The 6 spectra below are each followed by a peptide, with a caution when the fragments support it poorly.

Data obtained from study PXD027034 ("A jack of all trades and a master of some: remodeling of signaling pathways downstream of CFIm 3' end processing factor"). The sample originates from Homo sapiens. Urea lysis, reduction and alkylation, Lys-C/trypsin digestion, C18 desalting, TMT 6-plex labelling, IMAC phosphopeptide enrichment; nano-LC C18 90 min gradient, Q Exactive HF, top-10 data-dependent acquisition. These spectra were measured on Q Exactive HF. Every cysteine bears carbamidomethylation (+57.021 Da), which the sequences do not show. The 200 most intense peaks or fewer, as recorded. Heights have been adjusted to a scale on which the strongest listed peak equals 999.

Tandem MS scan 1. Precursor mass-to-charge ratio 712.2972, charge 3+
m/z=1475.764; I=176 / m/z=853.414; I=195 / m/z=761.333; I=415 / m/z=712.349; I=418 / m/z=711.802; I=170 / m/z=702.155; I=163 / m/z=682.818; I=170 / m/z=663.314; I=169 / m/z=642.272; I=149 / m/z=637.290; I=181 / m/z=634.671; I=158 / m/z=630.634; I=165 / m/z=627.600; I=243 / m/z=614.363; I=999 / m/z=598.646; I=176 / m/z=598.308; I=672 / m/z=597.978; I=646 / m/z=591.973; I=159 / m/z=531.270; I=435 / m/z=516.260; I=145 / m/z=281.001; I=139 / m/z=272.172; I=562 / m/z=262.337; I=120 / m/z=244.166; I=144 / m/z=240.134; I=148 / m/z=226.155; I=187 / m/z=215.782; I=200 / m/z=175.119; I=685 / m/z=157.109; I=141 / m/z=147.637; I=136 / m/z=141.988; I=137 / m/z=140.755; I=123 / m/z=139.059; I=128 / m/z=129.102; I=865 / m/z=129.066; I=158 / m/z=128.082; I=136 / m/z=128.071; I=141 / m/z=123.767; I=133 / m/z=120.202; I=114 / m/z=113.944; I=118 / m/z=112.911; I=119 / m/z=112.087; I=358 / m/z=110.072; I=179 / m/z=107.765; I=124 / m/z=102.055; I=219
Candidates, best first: unknown

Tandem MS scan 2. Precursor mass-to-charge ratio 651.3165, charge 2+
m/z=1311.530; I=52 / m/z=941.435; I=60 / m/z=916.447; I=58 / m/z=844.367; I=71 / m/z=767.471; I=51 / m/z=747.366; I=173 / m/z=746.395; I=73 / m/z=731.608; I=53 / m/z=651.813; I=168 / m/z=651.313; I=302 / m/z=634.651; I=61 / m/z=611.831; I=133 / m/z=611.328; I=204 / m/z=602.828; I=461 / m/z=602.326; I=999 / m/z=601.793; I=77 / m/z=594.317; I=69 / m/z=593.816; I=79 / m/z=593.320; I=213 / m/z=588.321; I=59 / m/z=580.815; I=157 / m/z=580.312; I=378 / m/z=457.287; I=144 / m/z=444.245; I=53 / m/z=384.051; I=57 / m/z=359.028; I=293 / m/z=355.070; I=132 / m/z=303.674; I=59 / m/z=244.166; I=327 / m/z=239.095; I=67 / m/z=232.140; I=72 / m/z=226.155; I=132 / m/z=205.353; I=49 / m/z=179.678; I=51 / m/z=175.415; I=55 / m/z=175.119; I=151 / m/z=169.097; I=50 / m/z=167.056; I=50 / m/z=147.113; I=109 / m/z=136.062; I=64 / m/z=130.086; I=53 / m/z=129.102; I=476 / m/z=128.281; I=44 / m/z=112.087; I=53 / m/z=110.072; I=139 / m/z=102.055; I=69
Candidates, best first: not identified

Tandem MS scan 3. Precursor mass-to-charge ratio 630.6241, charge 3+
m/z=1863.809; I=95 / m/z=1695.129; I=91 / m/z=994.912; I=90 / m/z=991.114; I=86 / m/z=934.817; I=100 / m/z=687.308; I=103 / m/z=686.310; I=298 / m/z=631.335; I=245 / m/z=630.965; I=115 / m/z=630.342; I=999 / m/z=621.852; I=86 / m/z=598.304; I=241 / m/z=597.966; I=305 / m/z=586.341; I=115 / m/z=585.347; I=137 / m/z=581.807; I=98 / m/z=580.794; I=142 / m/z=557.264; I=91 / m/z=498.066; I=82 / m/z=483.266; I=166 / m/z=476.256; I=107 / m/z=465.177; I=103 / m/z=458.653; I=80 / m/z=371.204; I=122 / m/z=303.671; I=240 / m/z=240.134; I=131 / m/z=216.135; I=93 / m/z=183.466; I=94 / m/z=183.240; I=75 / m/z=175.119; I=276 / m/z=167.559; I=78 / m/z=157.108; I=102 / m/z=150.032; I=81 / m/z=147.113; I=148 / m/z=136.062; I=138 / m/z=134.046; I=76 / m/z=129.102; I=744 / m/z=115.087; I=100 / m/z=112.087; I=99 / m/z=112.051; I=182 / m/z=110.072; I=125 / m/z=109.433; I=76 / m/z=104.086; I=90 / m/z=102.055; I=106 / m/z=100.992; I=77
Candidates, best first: no peptide assigned

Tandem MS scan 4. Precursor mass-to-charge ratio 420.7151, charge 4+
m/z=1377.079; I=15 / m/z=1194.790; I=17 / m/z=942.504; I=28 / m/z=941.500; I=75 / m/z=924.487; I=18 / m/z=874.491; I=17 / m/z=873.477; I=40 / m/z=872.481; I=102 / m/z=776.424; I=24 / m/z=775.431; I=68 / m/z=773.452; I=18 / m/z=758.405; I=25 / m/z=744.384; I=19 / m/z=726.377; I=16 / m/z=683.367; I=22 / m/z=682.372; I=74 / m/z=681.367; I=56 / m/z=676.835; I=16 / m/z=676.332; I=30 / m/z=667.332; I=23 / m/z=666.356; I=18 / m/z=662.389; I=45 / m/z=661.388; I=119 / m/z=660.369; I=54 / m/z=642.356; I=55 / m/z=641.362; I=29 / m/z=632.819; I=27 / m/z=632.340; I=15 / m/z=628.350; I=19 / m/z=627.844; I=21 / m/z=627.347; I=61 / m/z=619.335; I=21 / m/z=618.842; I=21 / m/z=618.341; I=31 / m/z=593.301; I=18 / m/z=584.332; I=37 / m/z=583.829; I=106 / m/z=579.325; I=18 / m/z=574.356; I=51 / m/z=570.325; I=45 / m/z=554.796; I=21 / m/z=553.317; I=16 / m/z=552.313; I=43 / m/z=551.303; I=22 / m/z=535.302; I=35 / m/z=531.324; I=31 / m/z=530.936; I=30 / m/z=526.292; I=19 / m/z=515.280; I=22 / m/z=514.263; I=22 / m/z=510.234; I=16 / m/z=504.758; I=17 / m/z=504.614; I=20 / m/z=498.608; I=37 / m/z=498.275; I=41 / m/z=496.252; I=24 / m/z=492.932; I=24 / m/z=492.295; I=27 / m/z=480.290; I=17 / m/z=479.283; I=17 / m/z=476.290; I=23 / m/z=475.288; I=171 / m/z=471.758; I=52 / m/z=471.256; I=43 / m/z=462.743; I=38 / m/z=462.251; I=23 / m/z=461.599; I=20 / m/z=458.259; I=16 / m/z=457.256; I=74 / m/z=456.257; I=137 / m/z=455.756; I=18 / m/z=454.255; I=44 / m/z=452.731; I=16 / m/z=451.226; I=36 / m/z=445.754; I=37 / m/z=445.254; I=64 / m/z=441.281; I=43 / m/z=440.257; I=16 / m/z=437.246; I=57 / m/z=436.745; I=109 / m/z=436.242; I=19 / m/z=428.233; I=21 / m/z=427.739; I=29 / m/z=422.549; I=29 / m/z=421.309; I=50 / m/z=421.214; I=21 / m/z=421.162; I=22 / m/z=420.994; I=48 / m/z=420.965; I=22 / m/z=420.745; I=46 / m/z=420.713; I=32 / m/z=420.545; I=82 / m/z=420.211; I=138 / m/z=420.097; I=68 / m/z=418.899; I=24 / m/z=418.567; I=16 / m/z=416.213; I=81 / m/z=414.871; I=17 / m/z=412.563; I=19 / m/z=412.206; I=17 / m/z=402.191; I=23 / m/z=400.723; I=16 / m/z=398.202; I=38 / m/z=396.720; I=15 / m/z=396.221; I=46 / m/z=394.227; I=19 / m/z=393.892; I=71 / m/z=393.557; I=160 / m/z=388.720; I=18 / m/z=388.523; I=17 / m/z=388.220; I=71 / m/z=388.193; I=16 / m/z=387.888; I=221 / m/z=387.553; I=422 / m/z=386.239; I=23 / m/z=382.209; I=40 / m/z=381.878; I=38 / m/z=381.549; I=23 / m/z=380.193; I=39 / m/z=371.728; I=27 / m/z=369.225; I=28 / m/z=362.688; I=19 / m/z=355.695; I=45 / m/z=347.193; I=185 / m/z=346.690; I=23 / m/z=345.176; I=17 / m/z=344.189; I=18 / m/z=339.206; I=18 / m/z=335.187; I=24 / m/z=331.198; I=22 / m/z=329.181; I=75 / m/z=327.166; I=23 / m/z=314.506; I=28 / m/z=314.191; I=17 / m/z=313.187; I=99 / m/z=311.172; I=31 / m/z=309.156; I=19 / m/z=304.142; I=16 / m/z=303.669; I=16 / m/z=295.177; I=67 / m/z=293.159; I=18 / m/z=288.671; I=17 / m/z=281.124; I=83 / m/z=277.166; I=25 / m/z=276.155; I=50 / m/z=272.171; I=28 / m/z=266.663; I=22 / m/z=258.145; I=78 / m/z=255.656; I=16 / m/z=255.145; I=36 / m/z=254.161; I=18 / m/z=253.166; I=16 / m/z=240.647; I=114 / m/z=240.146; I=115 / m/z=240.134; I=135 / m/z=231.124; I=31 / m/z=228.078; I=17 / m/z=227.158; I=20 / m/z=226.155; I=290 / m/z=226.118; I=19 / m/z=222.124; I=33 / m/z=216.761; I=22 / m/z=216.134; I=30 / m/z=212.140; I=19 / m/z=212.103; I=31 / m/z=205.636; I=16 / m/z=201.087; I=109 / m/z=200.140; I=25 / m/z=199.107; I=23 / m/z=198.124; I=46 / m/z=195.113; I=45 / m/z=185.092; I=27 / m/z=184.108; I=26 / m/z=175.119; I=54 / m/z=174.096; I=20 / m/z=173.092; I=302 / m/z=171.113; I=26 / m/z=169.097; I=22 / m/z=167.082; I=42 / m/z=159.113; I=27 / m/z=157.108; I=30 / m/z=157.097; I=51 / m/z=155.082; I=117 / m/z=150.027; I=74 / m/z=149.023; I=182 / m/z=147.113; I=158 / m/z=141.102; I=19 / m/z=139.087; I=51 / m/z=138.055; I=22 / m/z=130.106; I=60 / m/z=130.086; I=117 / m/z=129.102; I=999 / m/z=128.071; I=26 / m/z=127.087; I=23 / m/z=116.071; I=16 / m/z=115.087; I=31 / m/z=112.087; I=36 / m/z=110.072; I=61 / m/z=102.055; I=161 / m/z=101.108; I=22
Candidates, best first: {"AEKSPKS(+79.97)PNSVKAEK": "99%"}
Explained peaks: 101.108: imm K | 102.055: imm E | 129.102: y1-H2O+ | 130.086: y1-NH3+ | 130.106: y1-H2O+ isotope | 147.113: y1+ | 173.092: a2+ | 174.096: a2+ isotope | 201.087: b2+ | 258.145: y2-H2O+ | 276.155: y2+ | 295.177: int(KSP-H2O) | 311.172: b3-H2O+ | 313.187: int(KSP) | 314.191: int(KSP) isotope | 327.166: int(EKS-H2O) | 329.181: b3+ | 331.198: y6++ | 345.176: int(EKS) | 347.193: y3+ | 355.695: b7-H3PO4++ | 386.239: int(SVKA) | 388.220: a4+ | 396.221: precursor-H3PO4++++ | 398.202: b4-H2O+ | 416.213: b4+ | 420.713: precursor++++ | 420.965: precursor++++ isotope | 421.214: precursor++++ 2nd isotope | 427.739: y8-H2O++ | 428.233: y8-NH3++ | 436.745: y8++ | 437.246: y8++ isotope | 441.281: int(KSPK) | 451.226: y12+++ | 471.256: y9-H3PO4++ | 475.288: y4+ | 476.290: y4+ isotope | 504.758: b10-H3PO4++ | 510.234: b9++ | 526.292: int(PNSVK) | 535.302: y10-H3PO4++ | 574.356: y5+ | 583.829: y11-H3PO4++ | 584.332: y11-H3PO4++ isotope | 618.341: b12-H3PO4++ | 618.842: b12-H3PO4++ isotope | 619.335: b12-H3PO4++ 2nd isotope | 627.347: y12-H3PO4++ | 627.844: y12-H3PO4++ isotope | 628.350: y12-H3PO4++ 2nd isotope | 632.819: y11++ | 641.362: b6+ | 661.388: y6+ | 662.389: y6+ isotope | 667.332: b12++ | 676.332: y12++ | 676.835: y12++ isotope | 758.405: y7-NH3+ | 775.431: y7+ | 776.424: y7+ isotope | 872.481: y8+ | 873.477: y8+ isotope | 874.491: y8+ 2nd isotope | 941.500: y9-H3PO4+ | 942.504: y9-H3PO4+ isotope

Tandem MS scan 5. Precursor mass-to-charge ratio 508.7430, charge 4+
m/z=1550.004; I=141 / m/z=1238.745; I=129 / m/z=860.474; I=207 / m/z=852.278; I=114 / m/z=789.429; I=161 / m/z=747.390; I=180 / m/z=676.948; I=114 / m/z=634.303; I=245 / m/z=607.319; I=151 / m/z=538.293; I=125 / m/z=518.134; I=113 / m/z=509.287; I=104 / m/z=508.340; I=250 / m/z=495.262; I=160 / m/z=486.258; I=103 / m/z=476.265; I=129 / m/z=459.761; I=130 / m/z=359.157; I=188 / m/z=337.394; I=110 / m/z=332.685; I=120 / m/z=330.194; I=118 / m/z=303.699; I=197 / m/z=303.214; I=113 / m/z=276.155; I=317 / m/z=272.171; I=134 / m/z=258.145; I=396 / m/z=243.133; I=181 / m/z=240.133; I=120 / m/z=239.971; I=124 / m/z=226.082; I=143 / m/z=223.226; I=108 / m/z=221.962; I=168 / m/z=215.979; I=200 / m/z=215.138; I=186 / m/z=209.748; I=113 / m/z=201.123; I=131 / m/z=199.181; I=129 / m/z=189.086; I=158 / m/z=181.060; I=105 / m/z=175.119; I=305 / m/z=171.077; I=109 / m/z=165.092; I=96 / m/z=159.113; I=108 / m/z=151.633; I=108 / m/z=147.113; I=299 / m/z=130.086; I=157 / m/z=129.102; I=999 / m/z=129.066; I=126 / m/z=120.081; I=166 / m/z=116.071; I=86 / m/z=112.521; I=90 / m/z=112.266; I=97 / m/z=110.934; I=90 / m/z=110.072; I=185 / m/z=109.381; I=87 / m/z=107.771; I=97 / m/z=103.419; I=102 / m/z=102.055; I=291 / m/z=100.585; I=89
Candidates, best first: not identified

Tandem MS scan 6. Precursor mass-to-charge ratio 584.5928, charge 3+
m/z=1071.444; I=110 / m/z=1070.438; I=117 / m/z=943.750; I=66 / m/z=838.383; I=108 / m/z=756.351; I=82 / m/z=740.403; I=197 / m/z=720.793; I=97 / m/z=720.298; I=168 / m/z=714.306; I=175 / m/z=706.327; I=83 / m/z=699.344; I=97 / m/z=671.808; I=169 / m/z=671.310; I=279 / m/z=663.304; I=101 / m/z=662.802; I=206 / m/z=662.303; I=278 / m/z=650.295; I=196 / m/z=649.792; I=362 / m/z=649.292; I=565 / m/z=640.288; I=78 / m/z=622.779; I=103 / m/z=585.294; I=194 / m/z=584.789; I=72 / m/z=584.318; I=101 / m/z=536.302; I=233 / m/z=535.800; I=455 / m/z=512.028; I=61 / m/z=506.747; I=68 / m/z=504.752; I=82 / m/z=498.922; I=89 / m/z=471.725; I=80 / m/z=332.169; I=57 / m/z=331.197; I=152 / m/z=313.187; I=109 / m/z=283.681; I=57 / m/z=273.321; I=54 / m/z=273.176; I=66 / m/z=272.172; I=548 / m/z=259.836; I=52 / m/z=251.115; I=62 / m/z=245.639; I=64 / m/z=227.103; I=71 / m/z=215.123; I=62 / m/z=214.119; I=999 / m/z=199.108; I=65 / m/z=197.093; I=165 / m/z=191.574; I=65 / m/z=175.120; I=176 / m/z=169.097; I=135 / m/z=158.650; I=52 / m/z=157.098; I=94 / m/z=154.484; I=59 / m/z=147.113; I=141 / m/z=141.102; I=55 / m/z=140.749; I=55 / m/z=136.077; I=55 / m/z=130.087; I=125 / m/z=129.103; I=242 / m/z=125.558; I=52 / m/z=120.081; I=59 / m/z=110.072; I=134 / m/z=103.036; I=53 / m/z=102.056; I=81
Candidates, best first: no peptide assigned